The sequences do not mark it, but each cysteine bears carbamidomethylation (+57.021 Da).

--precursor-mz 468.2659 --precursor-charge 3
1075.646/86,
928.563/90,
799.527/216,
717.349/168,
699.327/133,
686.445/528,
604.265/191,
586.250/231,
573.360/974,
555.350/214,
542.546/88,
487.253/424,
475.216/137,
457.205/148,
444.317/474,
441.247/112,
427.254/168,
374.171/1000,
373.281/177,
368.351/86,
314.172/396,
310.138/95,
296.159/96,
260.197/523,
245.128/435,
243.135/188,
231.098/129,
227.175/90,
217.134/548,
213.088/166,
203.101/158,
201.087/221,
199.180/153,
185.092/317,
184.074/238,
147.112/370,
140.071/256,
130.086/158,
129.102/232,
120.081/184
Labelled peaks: 147.112 y1 +K; 260.197 y2 +L; 373.281 y3 +L; 444.317 y4 +A; 573.360 y5 +E; 686.445 y6 +I; 799.527 y7 +L; 928.563 y8 +E; 1075.646 y9 +F; 231.098 b2 +ET; 475.216 b4 +PF; 604.265 b5 +E; 717.349 b6 +L; 129.102 y1-H2O; 130.086 y1-NH3; 555.350 y5-H2O; 213.088 b2-H2O; 310.138 b3-H2O; 457.205 b4-H2O; 586.250 b5-H2O; 699.327 b6-H2O; 203.101 a2; 199.180 internal-LI-CO; 201.087 internal-EA; 217.134 internal-PF-CO; 227.175 internal-LI; 243.135 internal-EL; 245.128 internal-PF; 296.159 internal-IEA-H2O; 314.172 internal-IEA; 374.171 internal-PFE; 427.254 internal-LIEA; 487.253 internal-PFEL; 120.081 F immonium
Peptide: ETPFELIEALLK (99%)
Modifications: none; Monoisotopic mass: 1401.7755 Da; Bonds covered: 10 of 11; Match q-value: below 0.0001

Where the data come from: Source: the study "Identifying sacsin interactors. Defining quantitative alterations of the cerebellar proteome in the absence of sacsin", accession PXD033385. Species in the dataset: Homo sapiens and Mus musculus. Sample details: strain: C57BL/6; material: cerebellum; genotype: Sacs knockout; extract: whole tissue lysate (8 M urea); method: Orbitrap Exploris 480. Proteins were cut into peptides with trypsin. Method used for fragmentation: HCD.